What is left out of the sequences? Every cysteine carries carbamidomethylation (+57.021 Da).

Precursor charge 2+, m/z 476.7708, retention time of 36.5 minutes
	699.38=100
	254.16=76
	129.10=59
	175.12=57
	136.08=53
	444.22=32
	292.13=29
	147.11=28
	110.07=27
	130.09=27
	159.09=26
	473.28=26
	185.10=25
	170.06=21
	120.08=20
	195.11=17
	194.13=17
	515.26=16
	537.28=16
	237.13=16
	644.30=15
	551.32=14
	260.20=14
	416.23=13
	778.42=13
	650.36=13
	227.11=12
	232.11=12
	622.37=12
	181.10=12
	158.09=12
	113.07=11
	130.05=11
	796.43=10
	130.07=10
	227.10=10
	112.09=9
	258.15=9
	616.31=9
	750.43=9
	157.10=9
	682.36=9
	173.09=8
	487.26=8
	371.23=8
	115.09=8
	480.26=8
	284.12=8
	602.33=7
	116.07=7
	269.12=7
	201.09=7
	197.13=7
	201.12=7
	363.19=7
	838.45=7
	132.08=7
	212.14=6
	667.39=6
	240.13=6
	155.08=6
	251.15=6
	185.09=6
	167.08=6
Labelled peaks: 112.09 R-NH3 immonium | 158.09 y1-NH3+ | 175.12 y1+ | 237.13 b2-NH3+ | 254.16 b2+ | 284.12 int(PEG) | 473.28 y4+ | 480.26 b4+ | 537.28 b5+ | 602.33 y5+ | 622.37 a6+ | 650.36 b6+ | 682.36 y6-NH3+ | 699.38 y6+ | 750.43 a7+ | 778.42 b7+ | 838.45 y7-NH3+
Best hit: PRPEGLQR - 0.99
Mods: none
Precursor mass error: +2.1 ppm
Backbone bonds with an ion: 6 of 7
Protein: Sepiapterin reductase (Spr, Q64105)
Protein positions: 88-95
Protein's organism: Mus musculus
Observed mass: 951.527 Da
Peptide ends: one end was not made by the enzyme

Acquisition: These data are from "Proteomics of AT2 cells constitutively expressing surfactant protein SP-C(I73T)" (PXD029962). Origin (species): Mus musculus. enzyme=trypsin. Fragmentation was carried out by HCD, with Q Exactive HF as the instrument.